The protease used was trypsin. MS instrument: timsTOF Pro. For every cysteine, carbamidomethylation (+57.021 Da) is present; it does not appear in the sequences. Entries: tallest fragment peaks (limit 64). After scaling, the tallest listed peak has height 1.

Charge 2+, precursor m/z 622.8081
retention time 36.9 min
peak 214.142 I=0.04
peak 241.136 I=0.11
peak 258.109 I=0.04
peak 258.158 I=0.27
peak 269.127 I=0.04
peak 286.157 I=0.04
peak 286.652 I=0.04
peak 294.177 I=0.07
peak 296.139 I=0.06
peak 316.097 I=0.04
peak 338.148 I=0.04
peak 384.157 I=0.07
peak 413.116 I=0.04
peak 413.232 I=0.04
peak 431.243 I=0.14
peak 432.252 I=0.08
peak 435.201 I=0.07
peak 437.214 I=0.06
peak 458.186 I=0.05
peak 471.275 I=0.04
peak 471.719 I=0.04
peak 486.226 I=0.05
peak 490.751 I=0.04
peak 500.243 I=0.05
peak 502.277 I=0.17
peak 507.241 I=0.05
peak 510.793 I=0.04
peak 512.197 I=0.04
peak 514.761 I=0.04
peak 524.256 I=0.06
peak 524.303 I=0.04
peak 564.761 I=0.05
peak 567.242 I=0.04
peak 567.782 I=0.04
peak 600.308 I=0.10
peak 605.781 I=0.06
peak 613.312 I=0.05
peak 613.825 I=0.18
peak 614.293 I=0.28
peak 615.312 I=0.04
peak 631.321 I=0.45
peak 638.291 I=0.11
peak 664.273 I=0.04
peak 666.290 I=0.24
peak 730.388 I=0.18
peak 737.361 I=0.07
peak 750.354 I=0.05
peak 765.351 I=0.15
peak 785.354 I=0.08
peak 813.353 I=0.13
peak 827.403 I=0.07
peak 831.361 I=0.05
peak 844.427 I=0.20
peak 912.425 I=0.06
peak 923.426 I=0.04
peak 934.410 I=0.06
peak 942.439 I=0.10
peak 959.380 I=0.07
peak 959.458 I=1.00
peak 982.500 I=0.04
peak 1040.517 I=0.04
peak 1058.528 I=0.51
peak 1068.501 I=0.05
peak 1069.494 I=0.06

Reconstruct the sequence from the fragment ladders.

At charge 2+, a precursor m/z of 622.8081 gives a neutral mass of 1243.602 Da.

y series | from C-terminus | start H2O + H+ (19.018):
y2 294.177: +275.159 = a gap consistent with F + K
y3 431.243: +137.066 = H
y4 502.277: +71.034 = A
y5 631.321: +129.044 = E
y6 730.388: +99.067 = V
y7 844.427: +114.039 = N
y8 959.458: +115.031 = D
y9 1058.528: +99.070 = V
Beyond the last y ion, up to the whole peptide (MH+): 186.08 = W

b ions in order from the N-terminus, measured from a proton (1.007):
b2 286.157: +285.150 = a gap consistent with E + R, or V + W
b? 614.293: +328.136 = a gap of unknown composition

So far the sequence reads WVDNVEAH(275.159 Da), with masses in place of the unread parts.

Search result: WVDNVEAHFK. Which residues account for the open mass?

- FK: calculated 275.163, observed 275.159
Its calculated mass is 1243.599 Da, and the precursor gives 1243.602.

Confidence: very strong, 99%
Identified fragments: 258.158 [a2], 286.157 [b2], 294.177 [y2], 338.148 [internal EAH], 413.232 [y3-H2O], 431.243 [y3], 437.214 [internal VEAH], 458.186 [internal DNVE], 471.719 [y8-NH3^2], 502.277 [y4], 613.312 [y5-H2O], 614.293 [b5], 631.321 [y5], 730.388 [y6], 827.403 [y7-NH3], 844.427 [y7], 934.410 [b8-NH3], 942.439 [y8-NH3], 959.458 [y8], 1040.517 [y9-H2O], 1058.528 [y9]